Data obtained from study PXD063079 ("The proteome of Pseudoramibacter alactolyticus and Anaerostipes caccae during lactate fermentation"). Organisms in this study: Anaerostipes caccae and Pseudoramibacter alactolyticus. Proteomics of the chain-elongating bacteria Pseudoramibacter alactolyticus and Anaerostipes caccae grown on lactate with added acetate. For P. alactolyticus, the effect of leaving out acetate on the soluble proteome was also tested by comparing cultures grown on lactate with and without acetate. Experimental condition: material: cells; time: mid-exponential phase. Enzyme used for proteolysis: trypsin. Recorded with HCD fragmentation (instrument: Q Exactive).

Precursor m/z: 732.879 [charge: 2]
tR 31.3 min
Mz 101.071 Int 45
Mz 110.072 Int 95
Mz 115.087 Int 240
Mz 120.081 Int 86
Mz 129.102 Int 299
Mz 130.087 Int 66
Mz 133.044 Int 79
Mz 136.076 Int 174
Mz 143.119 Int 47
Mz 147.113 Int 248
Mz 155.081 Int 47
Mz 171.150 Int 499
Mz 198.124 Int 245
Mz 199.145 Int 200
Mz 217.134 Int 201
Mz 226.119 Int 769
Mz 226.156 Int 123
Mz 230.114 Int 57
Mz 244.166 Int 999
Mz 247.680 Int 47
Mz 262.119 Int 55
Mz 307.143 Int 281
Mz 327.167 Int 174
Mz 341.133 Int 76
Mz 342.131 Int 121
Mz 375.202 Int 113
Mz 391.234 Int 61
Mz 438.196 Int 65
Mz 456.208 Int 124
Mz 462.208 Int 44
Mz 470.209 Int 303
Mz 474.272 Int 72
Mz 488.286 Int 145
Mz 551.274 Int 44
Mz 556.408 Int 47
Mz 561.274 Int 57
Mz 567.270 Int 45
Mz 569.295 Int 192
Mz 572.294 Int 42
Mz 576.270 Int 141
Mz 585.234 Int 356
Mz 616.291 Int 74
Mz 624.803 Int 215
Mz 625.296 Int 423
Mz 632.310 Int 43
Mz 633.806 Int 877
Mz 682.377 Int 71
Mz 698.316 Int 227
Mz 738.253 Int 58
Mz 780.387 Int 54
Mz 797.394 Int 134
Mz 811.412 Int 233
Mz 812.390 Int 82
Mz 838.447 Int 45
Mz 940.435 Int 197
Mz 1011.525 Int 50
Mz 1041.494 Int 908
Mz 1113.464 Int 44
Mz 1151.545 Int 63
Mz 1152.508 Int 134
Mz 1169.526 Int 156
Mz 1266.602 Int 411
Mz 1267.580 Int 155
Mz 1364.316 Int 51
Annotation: y1 (147.113); y2 (307.143); y3 (470.209); y4 (585.234); y5 (698.316); y6 (811.412); y7 (940.435); y8 (1041.494); y10 (1266.602); y10++ (633.806); b2 (199.145); y1-H2O (129.102); y1-NH3 (130.087); y7-NH3++ (462.208); y9-H2O (1151.545); y9-H2O++ (576.270); y10-H2O++ (624.803); y10-NH3++ (625.296); a2 (171.150); internal-PQ-CO (198.124); internal-PQ (226.119); internal-QT (230.114); internal-PQT (327.167); internal-PQTE (456.208); internal-PQTEL (569.295); internal-PQTELI (682.377); immonium Q (101.071); immonium C(cam) (133.044); immonium Y (136.076)
Proposed sequence: VVPQTELIDYC[+57.0215]K - 99%
Chemical formula: C65H105N15O21S | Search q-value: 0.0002 | Order not shown by the fragments: P3-Q4